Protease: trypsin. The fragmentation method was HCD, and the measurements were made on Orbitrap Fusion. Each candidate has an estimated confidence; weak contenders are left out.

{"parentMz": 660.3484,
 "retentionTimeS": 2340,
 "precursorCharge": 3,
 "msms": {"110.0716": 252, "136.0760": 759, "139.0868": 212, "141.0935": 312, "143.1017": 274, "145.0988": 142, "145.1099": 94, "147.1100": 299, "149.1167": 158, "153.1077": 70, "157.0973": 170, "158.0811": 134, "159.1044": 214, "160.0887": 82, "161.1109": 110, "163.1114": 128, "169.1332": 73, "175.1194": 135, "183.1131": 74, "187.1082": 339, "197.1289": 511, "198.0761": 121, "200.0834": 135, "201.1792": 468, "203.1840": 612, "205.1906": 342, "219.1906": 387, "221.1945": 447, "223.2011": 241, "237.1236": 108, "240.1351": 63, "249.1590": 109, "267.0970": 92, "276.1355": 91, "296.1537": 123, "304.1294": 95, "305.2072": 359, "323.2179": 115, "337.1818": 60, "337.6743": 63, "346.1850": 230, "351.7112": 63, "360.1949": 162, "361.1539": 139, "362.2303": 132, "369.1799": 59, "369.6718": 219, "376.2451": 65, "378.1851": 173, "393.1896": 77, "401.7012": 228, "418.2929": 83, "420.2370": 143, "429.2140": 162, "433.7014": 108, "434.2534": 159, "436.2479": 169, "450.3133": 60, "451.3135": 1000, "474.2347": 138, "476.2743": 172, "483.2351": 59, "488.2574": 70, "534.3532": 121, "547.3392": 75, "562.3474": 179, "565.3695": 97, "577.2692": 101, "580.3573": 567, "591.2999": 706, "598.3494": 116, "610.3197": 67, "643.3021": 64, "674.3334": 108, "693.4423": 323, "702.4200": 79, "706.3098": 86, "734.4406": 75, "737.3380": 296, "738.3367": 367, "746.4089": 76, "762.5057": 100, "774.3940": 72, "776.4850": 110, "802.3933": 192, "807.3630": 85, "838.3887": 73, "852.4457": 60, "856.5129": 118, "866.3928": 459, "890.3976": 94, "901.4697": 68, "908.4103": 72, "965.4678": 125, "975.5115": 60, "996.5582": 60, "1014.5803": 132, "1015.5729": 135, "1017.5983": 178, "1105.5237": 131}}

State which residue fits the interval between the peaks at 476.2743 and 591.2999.
A residue mass of 115.0269, that of aspartate (D), matches the observed gap of 115.0256.

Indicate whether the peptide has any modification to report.
Yes, list an iTRAQ 8-plex tag on the N-terminus, oxidation on M4 and an iTRAQ 8-plex tag on K12.

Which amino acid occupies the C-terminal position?
It is lysine (K).

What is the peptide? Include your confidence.
1. (itraq8)-GNDM(ox)QVGTYIEK(itraq8), probability 0.99

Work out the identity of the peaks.
immonium Y 136.08 | b1 362.23 | y4-NH3++ 420.24 | y1 451.31 | b2 476.27 | y2-H2O 562.35 | y2 580.36 | b3 591.30 | b4-CH4SO 674.33 | y3 693.44 | b4 738.34 | b5-CH4SO 802.39 | y4 856.51 | b5 866.39 | b6 965.47 | y6-H2O 996.56 | y6 1014.58 | b8-H2O 1105.52

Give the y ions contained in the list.
y1, y2, y3, y4 and y6.